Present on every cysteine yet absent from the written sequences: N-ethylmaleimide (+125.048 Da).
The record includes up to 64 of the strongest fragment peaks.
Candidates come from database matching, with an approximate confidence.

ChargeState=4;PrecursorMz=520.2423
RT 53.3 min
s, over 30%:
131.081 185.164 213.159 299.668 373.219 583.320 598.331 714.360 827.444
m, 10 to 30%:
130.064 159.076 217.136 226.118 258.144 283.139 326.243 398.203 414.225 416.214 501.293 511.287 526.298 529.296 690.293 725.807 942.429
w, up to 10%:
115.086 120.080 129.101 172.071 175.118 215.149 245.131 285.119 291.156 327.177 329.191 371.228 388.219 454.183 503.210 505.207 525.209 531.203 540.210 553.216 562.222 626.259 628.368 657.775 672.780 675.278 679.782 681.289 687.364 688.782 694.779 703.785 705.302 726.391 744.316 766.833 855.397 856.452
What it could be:
#1 SASGLLVGNGVADSAGAPQPTR with an iron(III) ion in place of three protons (+52.911 Da) (unlocalised), low, 40%
Fragment matches:
ion	m/z
y(3)	373.219
y(5)(2+)	299.668
y(5)	598.331
a(2)	131.081
internal-LLV	326.243
b(5)-18	398.203
b(6)	529.296
b(6)-18	511.287
b(2)	159.076
b(5)	416.214
internal-GAP	226.118
internal-SGL	258.144
y(15)(2+)	725.807
y(1)	175.118
internal-SGLL	371.228
a(5)	388.219
b(10)	856.452
y(5)-17(2+)	291.156
b(4)-18	285.119
y(14)-17(2+)	688.782
y(7)	726.391
y(11)(2+)	562.222
b(7)	628.368
y(11)-18(2+)	553.216

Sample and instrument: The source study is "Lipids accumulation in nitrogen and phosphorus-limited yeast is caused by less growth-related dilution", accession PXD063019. The study's record names Yarrowia lipolytica and Rhodotorula toruloides. The study tests whether lipid accumulation in nitrogen- or phosphorus-limited oleaginous yeasts comes from higher lipid biosynthetic flux or from less dilution by growth, using 13C-glucose tracing and quantitative proteomics in Rhodotorula toruloides and Yarrowia lipolytica. These runs are label-free, absolute-quantification proteomics of R. toruloides lysate spiked with the UPS2 standard and fractionated by reverse-phase HPLC. Experimental condition: strain: IFO0880; material: cells; method: label-free data-dependent acquisition, Orbitrap Fusion Lumos. Protease: trypsin. Spectra were acquired by HCD fragmentation.